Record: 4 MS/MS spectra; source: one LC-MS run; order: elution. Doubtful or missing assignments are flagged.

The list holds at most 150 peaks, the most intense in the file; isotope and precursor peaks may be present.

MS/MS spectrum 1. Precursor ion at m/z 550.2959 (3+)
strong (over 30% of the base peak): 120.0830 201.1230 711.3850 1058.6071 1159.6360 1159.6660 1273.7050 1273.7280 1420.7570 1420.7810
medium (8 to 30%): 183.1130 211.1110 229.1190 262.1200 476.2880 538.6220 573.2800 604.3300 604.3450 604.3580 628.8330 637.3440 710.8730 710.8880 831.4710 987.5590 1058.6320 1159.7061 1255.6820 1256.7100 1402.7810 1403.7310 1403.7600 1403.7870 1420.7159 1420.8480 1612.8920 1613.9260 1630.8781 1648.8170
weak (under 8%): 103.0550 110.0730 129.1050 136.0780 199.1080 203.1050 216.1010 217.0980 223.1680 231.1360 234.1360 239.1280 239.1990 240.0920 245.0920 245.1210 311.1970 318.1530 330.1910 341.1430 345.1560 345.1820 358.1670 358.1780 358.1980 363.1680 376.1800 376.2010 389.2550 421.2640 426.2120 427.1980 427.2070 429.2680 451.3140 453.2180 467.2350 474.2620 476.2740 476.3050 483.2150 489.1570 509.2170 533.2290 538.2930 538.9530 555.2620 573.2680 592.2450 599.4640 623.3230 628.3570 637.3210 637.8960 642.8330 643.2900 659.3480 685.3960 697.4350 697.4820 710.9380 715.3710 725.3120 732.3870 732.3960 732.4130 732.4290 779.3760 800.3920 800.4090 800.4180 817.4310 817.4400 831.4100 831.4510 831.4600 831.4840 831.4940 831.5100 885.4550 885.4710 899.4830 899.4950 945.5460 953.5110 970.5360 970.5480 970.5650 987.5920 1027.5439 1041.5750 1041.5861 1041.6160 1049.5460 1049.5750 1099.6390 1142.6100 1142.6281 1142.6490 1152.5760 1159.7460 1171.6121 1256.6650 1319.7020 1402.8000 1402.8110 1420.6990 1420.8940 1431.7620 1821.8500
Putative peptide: unidentified

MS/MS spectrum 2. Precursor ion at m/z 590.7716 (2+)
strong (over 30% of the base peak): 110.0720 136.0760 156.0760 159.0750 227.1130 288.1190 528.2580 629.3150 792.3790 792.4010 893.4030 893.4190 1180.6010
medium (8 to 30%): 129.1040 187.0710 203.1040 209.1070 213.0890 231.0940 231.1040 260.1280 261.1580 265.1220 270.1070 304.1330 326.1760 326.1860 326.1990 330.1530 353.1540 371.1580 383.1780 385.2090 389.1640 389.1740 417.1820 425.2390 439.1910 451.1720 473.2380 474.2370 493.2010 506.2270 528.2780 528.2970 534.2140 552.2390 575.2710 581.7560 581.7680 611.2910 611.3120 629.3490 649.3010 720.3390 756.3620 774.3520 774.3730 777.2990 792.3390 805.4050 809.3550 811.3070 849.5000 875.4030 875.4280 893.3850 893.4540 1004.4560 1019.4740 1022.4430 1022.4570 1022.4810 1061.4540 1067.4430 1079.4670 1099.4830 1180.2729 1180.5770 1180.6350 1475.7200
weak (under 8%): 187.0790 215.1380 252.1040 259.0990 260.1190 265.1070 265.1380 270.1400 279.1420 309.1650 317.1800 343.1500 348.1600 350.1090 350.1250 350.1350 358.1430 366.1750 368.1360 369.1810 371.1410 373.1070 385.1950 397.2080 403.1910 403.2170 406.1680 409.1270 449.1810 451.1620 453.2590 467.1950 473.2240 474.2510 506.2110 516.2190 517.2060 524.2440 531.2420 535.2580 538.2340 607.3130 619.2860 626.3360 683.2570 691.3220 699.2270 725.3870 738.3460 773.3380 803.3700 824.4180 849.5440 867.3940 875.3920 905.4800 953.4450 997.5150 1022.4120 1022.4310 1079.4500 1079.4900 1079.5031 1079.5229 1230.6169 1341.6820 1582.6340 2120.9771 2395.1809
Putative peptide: TGETYTCVVAH, probability 99%
Monoisotopic mass: 1179.5230 Da | Matched intensity: 48% | Cleavages seen: 10 of 10
Marked peaks:
  156.08 y1
  227.11 y2
  326.19 y3
  425.24 y4
  528.26 y5
  629.32 y6
  792.38 y7
  893.42 y8
  1022.46 y9
  1079.47 y10
  159.08 b2
  288.12 b3
  389.16 b4
  552.24 b5
  209.11 y2-H2O
  611.29 y6-H2O
  774.35 y7-H2O
  875.40 y8-H2O
  1004.46 y9-H2O
  1061.45 y10-H2O
  531.24 y10-H2O 2+
  270.11 b3-H2O
  371.16 b4-H2O
  534.21 b5-H2O
  260.13 a3
  581.77 parent-H2O 2+
  187.07 internal GE
  203.10 internal ET-CO
  213.09 internal ET-H2O
  231.09 internal ET
  265.12 internal TY
  304.13 internal TCV
  467.20 internal YTCV
  110.07 H immonium
  136.08 Y immonium

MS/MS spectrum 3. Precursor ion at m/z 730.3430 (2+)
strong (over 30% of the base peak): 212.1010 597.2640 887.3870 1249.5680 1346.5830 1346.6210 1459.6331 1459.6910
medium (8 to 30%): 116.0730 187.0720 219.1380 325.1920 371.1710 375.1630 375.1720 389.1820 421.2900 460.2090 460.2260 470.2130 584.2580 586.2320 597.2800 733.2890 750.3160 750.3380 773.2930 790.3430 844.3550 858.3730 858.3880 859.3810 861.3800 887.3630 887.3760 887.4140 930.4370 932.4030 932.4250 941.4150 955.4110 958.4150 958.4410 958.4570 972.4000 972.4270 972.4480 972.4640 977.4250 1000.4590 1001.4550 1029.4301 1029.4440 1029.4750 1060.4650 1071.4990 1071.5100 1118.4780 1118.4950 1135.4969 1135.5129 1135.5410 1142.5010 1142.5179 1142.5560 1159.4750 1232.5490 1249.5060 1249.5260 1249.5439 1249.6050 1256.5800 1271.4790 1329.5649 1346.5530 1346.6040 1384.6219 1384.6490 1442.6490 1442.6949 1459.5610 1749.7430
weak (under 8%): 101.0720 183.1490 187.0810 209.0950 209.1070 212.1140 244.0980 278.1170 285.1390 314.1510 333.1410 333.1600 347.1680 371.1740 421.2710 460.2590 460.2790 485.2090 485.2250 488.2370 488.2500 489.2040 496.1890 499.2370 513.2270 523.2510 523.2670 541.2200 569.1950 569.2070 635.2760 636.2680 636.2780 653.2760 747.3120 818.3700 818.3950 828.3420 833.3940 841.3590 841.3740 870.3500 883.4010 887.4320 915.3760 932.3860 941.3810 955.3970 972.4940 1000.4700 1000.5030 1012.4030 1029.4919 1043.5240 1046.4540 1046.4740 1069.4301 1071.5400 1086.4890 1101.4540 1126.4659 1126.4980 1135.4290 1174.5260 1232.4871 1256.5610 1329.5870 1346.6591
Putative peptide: IPNYNNFHAAGGQG, probability 99%
Monoisotopic mass: 1458.6640 Da | Matched intensity: 28% | Cleavages seen: 11 of 13
Marked peaks:
  389.18 y5
  460.21 y6
  597.28 y7
  858.39 y9
  972.43 y10
  1135.50 y11
  1249.53 y12
  1346.58 y13
  325.19 b3
  488.25 b4
  1000.46 b8
  1071.50 b9
  1142.56 b10
  1256.58 b12
  1384.65 b13
  187.07 y2-NH3
  244.10 y3-NH3
  841.36 y9-NH3
  955.41 y10-NH3
  1118.48 y11-NH3
  1232.49 y12-NH3
  1329.56 y13-NH3
  183.15 a2
  460.26 a4
  972.46 a8
  1459.69 parent
  314.15 internal AGGQ
  375.16 internal PNY
  470.21 internal NFHA
  489.20 internal PNYN
  513.23 internal NNFH
  750.32 internal PNYNNF
  101.07 Q immonium
  859.38 y9 isotope
  1001.46 b8 isotope

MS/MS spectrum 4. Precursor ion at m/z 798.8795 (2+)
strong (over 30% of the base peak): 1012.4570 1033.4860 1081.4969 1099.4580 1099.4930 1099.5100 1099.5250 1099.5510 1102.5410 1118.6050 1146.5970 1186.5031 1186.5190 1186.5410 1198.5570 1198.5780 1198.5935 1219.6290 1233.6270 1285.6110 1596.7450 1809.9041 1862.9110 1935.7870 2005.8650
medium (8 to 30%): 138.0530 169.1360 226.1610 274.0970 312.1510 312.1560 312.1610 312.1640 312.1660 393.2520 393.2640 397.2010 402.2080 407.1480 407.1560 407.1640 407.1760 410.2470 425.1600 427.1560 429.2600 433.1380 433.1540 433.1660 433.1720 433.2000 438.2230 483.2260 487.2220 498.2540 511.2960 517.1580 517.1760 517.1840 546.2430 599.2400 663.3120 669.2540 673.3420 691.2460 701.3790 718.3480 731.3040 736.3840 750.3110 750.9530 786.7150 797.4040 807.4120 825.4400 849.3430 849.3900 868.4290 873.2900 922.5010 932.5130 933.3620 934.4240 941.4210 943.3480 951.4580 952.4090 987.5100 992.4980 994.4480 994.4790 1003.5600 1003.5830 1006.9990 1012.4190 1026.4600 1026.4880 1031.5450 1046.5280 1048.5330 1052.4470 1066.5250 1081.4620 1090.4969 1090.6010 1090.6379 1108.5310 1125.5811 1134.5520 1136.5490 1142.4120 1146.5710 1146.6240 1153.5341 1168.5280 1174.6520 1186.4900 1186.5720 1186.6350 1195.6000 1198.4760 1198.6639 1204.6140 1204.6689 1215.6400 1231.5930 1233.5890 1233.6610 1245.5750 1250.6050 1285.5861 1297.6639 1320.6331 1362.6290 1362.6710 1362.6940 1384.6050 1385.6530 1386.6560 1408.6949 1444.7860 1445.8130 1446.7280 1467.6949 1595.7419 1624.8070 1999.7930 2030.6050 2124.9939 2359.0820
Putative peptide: no reliable match

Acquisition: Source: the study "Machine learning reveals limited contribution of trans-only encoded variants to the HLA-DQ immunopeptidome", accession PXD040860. Species of origin: Homo sapiens. Experimental condition: run type: fraction series; strain: IHW09072; material: HLA-homozygous B lymphoblastoid cells; medium: RPMI with 15% fetal bovine serum and sodium pyruvate; extract: HLA-DQ-bound peptides (SPVL3 antibody affinity eluate); fraction: RP-HPLC fraction 18. Protease: none. MS used: TripleTOF 5600.